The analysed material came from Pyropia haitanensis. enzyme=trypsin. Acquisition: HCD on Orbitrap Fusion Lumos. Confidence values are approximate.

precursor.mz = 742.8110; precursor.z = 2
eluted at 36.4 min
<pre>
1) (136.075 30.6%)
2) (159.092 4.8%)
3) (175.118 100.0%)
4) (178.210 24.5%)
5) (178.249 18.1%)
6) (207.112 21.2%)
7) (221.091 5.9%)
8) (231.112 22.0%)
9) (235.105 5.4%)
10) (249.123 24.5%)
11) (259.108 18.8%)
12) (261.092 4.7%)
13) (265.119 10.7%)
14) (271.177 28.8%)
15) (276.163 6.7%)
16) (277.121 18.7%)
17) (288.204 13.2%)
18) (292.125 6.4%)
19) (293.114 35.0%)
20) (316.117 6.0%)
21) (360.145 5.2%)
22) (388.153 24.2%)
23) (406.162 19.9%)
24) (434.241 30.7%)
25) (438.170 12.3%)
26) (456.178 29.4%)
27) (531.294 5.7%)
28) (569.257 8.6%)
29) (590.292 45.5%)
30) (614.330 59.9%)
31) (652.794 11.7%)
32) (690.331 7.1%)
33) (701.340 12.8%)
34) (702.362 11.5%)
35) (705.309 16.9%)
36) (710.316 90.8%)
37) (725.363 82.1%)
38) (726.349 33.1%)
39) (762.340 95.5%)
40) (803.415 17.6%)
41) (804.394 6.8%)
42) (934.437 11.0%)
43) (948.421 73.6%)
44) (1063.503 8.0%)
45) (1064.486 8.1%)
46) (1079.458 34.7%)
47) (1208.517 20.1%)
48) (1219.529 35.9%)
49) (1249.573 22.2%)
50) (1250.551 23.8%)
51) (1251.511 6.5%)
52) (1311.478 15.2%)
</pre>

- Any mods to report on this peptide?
  Nope.

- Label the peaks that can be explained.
  159.092	imm. W
175.118	y1
249.123	a2
259.108	b2-H2O
276.163	y2
277.121	b2
388.153	b3-H2O
406.162	b3
590.292	y5
705.309	y6
762.340	y7
948.421	y8
1079.458	y9
1208.517	y10

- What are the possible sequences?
  EFEMWGDGEQTR
P(correct): 99%

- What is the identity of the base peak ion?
  The peak at m/z 175.118 is assigned to y1, which represents the last residue (R), charge 1+.

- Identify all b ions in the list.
  b2 and b3.